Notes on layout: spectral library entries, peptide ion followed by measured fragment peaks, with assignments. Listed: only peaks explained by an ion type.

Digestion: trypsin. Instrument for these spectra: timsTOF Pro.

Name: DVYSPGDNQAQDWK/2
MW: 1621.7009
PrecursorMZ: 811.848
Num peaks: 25
251.099 7 internal YS
333.190 6 y2
360.154 5 b3-18
378.159 35 b3
447.179 5 b4-18
448.214 14 y3
465.196 32 b4
512.201 4 internal PGDNQ
570.755 6 y10-18^2
571.250 6 y10-17^2
576.268 11 y4
579.754 100 y10^2
619.257 4 b6
623.270 39 y11^2
647.312 10 y5
695.796 8 y12-18^2
704.817 5 y12^2
775.371 3 y6
802.838 14 prec-18^2
803.339 21 prec-17^2
976.399 4 b9
1061.454 17 y9
1158.504 66 y10
1245.538 16 y11
1408.591 4 y12
Match confidence: 0.99

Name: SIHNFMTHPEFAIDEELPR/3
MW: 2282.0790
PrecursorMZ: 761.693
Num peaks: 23
255.145 14 y2-17
374.168 13 internal PEF
452.229 16 b4
484.724 12 b8^2
597.761 11 b10^2
643.339 12 y5
649.317 13 y11-18^2
658.321 81 y11^2
671.295 11 b11^2
694.991 100 y17^3
706.826 13 b12^2
707.322 15 b12^2 iso1
755.688 11 prec-18^3
756.020 25 prec-17^3
758.364 49 y6
842.912 16 y14^2
871.449 59 y7
885.398 10 b15^2
916.432 52 y15^2
942.490 33 y8
951.420 19 b8-17
973.448 57 y16^2
1006.452 11 b17^2
Match confidence: 0.99

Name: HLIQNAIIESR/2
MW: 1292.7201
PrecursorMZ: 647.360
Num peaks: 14
262.146 17 y2
364.226 24 b3
492.290 16 b4
504.272 41 y4
617.357 21 y5
638.853 51 prec-17^2
688.393 43 y6
773.410 15 b7-17
802.430 57 y7
913.455 17 y8-17
930.504 12 y8
1043.568 96 y9
1044.575 100 y9 iso1
1156.662 48 y10
Match confidence: 0.99